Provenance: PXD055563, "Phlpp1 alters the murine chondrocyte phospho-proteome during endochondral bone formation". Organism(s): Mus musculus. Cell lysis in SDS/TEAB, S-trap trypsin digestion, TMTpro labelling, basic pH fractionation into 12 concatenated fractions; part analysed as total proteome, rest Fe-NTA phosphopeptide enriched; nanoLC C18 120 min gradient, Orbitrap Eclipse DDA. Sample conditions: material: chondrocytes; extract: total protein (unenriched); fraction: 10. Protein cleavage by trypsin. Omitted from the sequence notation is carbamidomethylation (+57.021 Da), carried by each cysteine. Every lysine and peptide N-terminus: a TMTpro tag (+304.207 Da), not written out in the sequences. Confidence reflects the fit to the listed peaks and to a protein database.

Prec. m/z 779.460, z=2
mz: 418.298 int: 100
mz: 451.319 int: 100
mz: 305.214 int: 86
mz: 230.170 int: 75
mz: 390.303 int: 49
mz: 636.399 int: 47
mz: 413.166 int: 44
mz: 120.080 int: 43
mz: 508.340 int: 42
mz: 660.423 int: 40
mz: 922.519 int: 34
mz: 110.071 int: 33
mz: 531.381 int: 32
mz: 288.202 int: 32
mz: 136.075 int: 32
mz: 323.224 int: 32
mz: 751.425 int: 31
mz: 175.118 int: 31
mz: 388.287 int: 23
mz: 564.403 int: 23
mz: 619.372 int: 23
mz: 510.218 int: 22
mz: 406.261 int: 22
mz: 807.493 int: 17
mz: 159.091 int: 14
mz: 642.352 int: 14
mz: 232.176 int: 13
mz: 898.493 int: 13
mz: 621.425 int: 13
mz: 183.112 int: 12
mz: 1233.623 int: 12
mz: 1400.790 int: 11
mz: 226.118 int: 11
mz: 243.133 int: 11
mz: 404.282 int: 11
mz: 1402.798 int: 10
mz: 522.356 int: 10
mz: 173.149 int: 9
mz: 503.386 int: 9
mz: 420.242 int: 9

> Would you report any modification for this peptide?
Yes, this peptide carries deamidation on N5.

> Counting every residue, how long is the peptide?
Its length is 8 residues.

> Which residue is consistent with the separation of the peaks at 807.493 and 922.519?
The spacing of 115.026 matches asparagine (N) with deamidation, whose residue mass is 115.027.

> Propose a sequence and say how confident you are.
LLEFN[Deamidated]QGK
Estimated probability: 0.99

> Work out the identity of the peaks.
120.080,imm(F)
243.133,int(LE)
305.214,cleaved tag
390.303,a1
418.298,b1
451.319,y1
503.386,a2
508.340,y2
531.381,b2
619.372,y3-NH3
636.399,y3
660.423,b3
751.425,y4
807.493,b4
898.493,y5
922.519,b5

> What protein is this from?
Glycine--tRNA ligase (Gars1, Q9CZD3), residues 301 to 308.

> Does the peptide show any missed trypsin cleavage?
There are none.